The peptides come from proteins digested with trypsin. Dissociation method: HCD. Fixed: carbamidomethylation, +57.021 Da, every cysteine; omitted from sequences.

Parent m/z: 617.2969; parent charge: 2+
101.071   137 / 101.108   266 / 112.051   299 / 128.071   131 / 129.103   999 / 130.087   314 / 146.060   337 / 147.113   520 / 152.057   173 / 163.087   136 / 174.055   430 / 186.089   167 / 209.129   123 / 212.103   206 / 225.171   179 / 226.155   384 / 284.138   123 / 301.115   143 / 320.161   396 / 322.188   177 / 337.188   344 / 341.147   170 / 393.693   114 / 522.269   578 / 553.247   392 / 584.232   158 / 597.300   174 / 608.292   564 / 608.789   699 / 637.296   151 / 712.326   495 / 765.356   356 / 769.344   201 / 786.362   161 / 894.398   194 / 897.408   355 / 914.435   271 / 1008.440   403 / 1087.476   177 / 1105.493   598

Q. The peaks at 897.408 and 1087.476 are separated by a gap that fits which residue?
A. The gap is 190.068, which matches tryptophan (W) with oxidation to kynurenine, residue mass 190.074.

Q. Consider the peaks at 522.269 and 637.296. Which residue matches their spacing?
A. Gap of 115.027 observed, consistent with residue mass 115.027 for aspartate (D).

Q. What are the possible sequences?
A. KPNEGADGQW(+3.99)K (confidence 90%)

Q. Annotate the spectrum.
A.
- y1, 147.113
- y2, 337.188
- y4, 522.269
- y5, 637.296
- y7, 765.356
- y8, 894.398
- y9, 1008.440
- y10, 1105.493
- y10(2+), 553.247
- b2, 226.155
- b6, 597.300
- b7, 712.326
- b8, 769.344
- b9, 897.408
- b10, 1087.476
- y1-H2O, 129.103
- y1-NH3, 130.087
- y2-NH3, 320.161
- b2-NH3, 209.129
- b3-H2O, 322.188
- a1, 101.108
- p-H2O(2+), 608.292
- p-NH3(2+), 608.789
- internal-GQ, 186.089
- internal-PN, 212.103
- internal-NEG, 301.115
- internal-PNE, 341.147
- internal-PNEGAD, 584.232
- imm. Q, 101.071

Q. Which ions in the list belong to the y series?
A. y1, y2, y4, y5, y7, y8, y9 and y10.